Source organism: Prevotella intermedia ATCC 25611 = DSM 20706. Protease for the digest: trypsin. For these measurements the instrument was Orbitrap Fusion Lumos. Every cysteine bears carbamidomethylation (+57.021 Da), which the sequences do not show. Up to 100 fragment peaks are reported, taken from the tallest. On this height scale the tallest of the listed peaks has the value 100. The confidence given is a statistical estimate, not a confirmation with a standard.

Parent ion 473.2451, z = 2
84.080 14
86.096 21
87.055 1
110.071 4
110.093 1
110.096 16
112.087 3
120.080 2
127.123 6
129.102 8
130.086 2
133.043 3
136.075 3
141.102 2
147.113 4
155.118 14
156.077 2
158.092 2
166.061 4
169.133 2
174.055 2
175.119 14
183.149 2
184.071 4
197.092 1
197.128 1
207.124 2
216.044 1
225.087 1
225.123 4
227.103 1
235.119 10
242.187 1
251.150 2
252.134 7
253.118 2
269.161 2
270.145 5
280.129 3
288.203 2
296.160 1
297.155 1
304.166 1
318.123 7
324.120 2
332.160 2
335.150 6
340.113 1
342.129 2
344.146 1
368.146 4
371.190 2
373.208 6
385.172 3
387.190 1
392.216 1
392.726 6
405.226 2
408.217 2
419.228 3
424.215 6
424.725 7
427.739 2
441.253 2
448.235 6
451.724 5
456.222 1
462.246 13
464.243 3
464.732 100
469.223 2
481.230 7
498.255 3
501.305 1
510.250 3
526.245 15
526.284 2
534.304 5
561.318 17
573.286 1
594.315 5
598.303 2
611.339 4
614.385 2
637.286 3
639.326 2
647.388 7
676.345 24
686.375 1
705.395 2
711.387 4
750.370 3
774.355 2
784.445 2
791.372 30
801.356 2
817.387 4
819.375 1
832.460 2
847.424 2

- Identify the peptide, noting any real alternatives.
  [Delta:H(2)C(2)]-KDDLICR [strong, 90%]

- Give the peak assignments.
  immonium K-17 84.080
immonium L/I 86.096
immonium R-17 112.087
a1 127.123
immonium C(cam) 133.043
b1 155.118
y1-17 158.092
y1 175.119
b2-18 252.134
b2-17 253.118
b2 270.145
y2-17 318.123
y2 335.150
DDL internal 344.146
b3-17 368.146
b3 385.172
y3 448.235
prec-18^2 464.243
prec-17^2 464.732
b4-17 481.230
b4 498.255
y4 561.318
b5-17 594.315
b5 611.339
y5 676.345
y6 791.372

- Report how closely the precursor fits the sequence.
  Theoretical m/z = 473.2448, thus error = +0.7 ppm.

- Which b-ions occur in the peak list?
  b1, b2, b3, b4 and b5.